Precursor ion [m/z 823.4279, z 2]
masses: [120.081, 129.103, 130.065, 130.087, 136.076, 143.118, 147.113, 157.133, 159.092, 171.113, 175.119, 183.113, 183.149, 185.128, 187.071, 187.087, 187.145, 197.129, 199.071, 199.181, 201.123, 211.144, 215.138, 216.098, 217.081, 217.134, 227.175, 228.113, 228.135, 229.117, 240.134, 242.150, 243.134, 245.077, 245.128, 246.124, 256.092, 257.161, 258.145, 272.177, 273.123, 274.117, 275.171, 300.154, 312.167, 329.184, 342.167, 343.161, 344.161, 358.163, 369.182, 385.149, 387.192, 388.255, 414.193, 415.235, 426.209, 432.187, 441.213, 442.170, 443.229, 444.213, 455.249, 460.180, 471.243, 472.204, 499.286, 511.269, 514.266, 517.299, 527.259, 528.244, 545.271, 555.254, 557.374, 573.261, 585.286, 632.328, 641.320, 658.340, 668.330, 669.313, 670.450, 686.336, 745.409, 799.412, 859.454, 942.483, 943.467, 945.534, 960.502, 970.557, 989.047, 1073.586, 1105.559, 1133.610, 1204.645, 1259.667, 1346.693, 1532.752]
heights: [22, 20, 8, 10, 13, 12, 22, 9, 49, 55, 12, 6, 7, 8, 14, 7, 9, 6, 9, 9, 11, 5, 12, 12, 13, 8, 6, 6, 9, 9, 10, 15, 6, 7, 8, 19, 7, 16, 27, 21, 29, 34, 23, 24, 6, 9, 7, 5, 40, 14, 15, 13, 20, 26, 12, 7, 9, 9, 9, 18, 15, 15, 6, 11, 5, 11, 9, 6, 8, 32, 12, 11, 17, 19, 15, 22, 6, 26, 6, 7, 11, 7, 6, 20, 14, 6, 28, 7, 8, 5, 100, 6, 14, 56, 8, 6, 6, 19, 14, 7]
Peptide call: IGESWITNLDELQK - near certain
Formula: C73H116N18O25 | Theoretical neutral mass: 1644.8359 Da | Error: +3.2 ppm | Matched intensity: 65% | Backbone bonds with an ion: 13 of 13 | From protein: Alpha-1,4 glucan phosphorylase (pygl-1, Q9N5U1) | Location: 545-558 | Species: Caenorhabditis elegans | Measured neutral mass: 1644.841 Da | Residues whose order the peaks leave open: none
Ions assigned: y8 (960.502), y9 (1073.586), b2 (171.113), immonium W (159.092), SW internal (274.117), y4 (517.299), y7 (859.454), y2-NH3 (258.145), y5 (632.328), y3 (388.255), b3 (300.154), y2 (275.171), y1 (147.113), b5 (573.261), y1-H2O (129.103), b4 (387.192), y10 (1259.667), SW-CO internal (246.124), b5-H2O (555.254), a5 (545.271), y2-H2O (257.161), LQ internal (242.150), b4-H2O (369.182), TNLD internal (444.213), GE internal (187.071), y11 (1346.693), y6 (745.409), LDE internal (358.163), ES internal (217.081), a2 (143.118), IT internal (215.138), TN internal (216.098), GESW internal (460.180), LD-CO internal (201.123), NLDE internal (472.204), y1-NH3 (130.087), ITN internal (329.184), LD internal (229.117), IT-CO internal (187.145), ES-H2O internal (199.071), NL internal (228.135), y4-H2O (499.286), y8-NH3 (943.467), DE internal (245.077), y13 (1532.752), y8-H2O (942.483), IT-H2O internal (197.129), EL internal (243.134), LDEL internal (471.243), NLD internal (343.161)

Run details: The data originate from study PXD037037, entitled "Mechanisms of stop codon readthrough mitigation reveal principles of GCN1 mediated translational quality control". Species listed for the study: Caenorhabditis elegans and Homo sapiens. The proteins had been digested by trypsin. Setup: Q Exactive HF, HCD.